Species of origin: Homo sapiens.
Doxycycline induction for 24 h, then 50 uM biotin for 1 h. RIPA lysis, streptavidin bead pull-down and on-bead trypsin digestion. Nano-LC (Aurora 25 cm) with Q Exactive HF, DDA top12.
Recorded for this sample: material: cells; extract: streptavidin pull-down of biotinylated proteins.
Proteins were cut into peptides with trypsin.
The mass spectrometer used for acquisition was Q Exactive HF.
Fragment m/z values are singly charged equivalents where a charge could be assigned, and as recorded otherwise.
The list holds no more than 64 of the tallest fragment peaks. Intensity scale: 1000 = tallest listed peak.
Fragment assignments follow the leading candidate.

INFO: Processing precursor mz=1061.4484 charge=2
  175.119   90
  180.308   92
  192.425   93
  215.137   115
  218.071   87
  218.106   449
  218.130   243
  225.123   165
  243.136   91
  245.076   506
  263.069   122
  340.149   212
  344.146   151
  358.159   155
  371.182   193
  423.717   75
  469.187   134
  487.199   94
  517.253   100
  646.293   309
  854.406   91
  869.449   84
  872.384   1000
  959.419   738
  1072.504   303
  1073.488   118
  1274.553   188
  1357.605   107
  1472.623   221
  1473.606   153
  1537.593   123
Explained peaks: nothing assigned
Proposed sequence: no reliable match
Measured neutral mass: 2120.882 Da